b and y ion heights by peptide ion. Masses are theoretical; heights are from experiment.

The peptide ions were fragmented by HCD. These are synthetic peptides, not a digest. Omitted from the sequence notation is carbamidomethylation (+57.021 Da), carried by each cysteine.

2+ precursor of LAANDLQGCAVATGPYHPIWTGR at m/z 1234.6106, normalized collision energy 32
175.119 5 y1
185.128 8 b2
232.140 8 y2
256.166 4 b3
333.188 14 y3
370.208 3 b4
485.235 18 b5
519.267 24 y4
598.320 5 b6
632.352 5 y5
726.378 6 b7
727.881 1 y13^2+
729.404 100 y6
763.399 1 y14^2+
783.400 3 b8
866.463 19 y7
871.925 3 y16^2+
943.430 3 b9
992.497 5 y18^2+
1014.467 6 b10
1029.526 2 y8
1050.010 1 y19^2+
1107.031 2 y20^2+
1113.536 4 b11
1126.579 16 y9
1142.550 2 y21^2+
1183.601 30 y10
1284.648 26 y11
1285.620 17 b13
1355.686 42 y12
1454.754 15 y13
1525.791 13 y14
1685.822 4 y15
1739.817 4 b17
1742.843 18 y16
1836.870 1 b18
1870.902 6 y17

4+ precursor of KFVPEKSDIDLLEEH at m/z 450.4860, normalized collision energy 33
156.077 100 y1
264.127 4 y4^2+
276.171 3 b2
285.119 11 y2
301.171 2 b5^2+
311.168 1 b8^3+
320.669 1 y5^2+
375.239 21 b3
414.162 19 y3
443.217 1 y11^3+
466.248 9 b8^2+
472.292 1 b4
522.790 1 b9^2+
527.246 16 y4
580.303 10 b10^2+
601.334 1 b5
636.845 1 b11^2+
640.330 3 y5
729.429 1 b6
755.357 1 y6
931.488 1 b8
1159.599 1 b10

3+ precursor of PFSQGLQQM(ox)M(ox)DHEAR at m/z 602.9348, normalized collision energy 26
175.119 5 y1
245.128 36 b2
246.156 11 y2
256.632 4 y4^2+
314.146 2 y5^2+
332.160 11 b3
375.199 6 y3
460.219 6 b4
461.181 3 y7^2+
512.258 9 y4
517.241 4 b5
525.211 4 y8^2+
589.240 10 y9^2+
627.284 5 y5
630.325 5 b6
645.782 5 y10^2+
674.293 31 y11^2+
738.322 10 y12^2+
758.383 2 b7
774.320 6 y6
781.324 3 b13^2+
781.838 100 y13^2+
855.372 32 y14^2+
921.355 5 y7
1049.414 5 y8

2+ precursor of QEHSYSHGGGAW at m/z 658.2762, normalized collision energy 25
205.097 28 y1
258.108 19 b2
276.134 15 y2
333.156 12 y3
395.167 18 b3
447.199 18 y5
520.713 23 b10^2+
529.726 100 y10^2+
556.231 80 b11^2+
584.258 14 y6
834.353 19 y8
921.385 58 y9
1058.444 44 y10

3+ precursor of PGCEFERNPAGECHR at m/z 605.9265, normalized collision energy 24
155.081 13 b2
175.119 15 y1
315.112 15 b3
413.685 17 y7^2+
438.687 7 b7^2+
444.155 14 b4
472.209 7 y3
495.709 21 b8^2+
544.235 5 b9^2+
548.757 18 y9^2+
579.753 46 b10^2+
601.251 4 y4
613.278 15 y10^2+
658.273 63 y5
672.786 6 b12^2+
686.812 36 y11^2+
729.310 7 y6
751.334 41 y12^2+
821.330 8 b14^2+
826.362 17 y7
831.349 45 y13^2+
859.860 100 y14^2+
990.410 11 b8

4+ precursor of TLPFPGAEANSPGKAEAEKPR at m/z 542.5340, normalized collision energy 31
175.119 1 y1
215.139 12 b2
272.172 2 y2
300.677 1 y5^2+
312.192 1 b3
361.537 3 y10^3+
390.547 1 y11^3+
400.267 2 y3
400.717 1 y7^2+
452.241 1 y13^3+
493.275 1 y9^2+
518.934 1 y15^3+
529.309 1 y4
537.941 1 y16^3+
541.801 12 y10^2+
570.292 100 y17^3+
585.317 5 y11^2+
619.315 7 y18^3+
642.339 5 y12^2+
651.666 5 y19^3+
677.857 4 y13^2+
684.351 1 b14^2+
719.870 1 b15^2+
729.389 2 y6
742.379 4 y14^2+
777.897 3 y15^2+
784.391 1 b16^2+
800.426 3 y7
806.408 7 y16^2+
854.934 33 y17^2+
928.469 2 y18^2+
1082.595 1 y10

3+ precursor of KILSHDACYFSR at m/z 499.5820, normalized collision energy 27
175.119 6 y1
205.113 1 y3^2+
242.186 5 b2
262.151 10 y2
286.645 3 y4^2+
290.184 9 b5^2+
347.698 42 b6^2+
355.270 2 b3
366.660 10 y5^2+
383.216 18 b7^2+
402.179 2 y6^2+
409.219 34 y3
442.302 2 b4
459.692 1 y7^2+
463.232 13 b8^2+
528.222 50 y8^2+
544.763 5 b9^2+
571.738 53 y9^2+
572.283 39 y4
579.361 4 b5
618.298 1 b10^2+
628.280 100 y10^2+
661.814 1 b11^2+
684.822 85 y11^2+
694.388 2 b6
732.313 36 y5
765.425 2 b7
803.350 25 y6
918.377 23 y7
925.456 2 b8
1055.436 3 y8
1088.519 1 b9
1142.468 5 y9
1255.552 1 y10

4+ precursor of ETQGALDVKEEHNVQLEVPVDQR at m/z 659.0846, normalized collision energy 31
175.119 3 y1
231.098 4 b2
303.178 42 y2
307.666 55 y5^2+
357.201 3 y6^2+
359.156 1 b3
416.178 1 b4
418.204 10 y3
487.215 1 b5
517.273 11 y4
560.273 1 b15^3+
597.967 1 b16^3+
600.299 1 b6
607.315 1 y15^3+
614.326 100 y5
640.338 1 y16^3+
640.981 1 b17^3+
713.394 11 y6
715.326 1 b7
726.342 2 b13^2+
759.061 3 y20^3+
775.876 5 b14^2+
781.900 5 y13^2+
801.747 1 y21^3+
814.394 1 b8
839.905 4 b15^2+
842.437 7 y7
846.421 3 y14^2+
896.447 4 b16^2+
910.469 1 y15^2+
955.521 4 y8
960.969 6 b17^2+
1010.503 1 b18^2+
1017.516 1 y17^2+
1083.579 3 y9
1108.563 1 b20^2+
1433.750 1 y12
1562.792 1 y13

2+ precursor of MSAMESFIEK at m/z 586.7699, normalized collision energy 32
147.113 31 y1
219.080 43 b2
276.155 26 y2
290.117 37 b3
389.239 25 y3
442.215 9 y7^2+
536.308 18 y4
623.340 49 y5
752.383 69 y6
883.423 67 y7
954.460 82 y8
1041.492 100 y9

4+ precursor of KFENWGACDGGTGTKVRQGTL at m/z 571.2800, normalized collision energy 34
132.102 20 y1
233.150 4 y2
276.171 6 b2
381.682 9 b6^2+
401.251 4 y7^2+
405.213 9 b3
418.230 4 y4
451.775 3 y8^2+
480.285 13 y9^2+
483.909 19 y14^3+
519.256 16 b4
530.809 11 y10^2+
559.320 19 y11^2+
574.331 30 y5
587.831 98 y12^2+
645.344 100 y13^2+
673.399 25 y6
705.336 8 b5
725.359 100 y14^2+
760.878 34 y15^2+
762.357 36 b6
789.389 32 y16^2+
801.494 17 y7
833.394 18 b7
902.542 8 y8
959.563 20 y9
1060.611 5 y10
1117.632 3 y11
1174.654 4 y12
1289.681 3 y13

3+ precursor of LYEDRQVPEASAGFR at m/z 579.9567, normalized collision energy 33
175.119 79 y1
277.155 17 b2
322.187 19 y2
379.209 17 y3
417.709 55 y8^2+
450.246 22 y4
537.278 47 y5
608.315 86 y6
609.323 24 y11^2+
666.836 25 y12^2+
731.358 94 y13^2+
737.358 55 y7
805.384 39 b6
812.889 43 y14^2+
834.410 100 y8
904.452 48 b7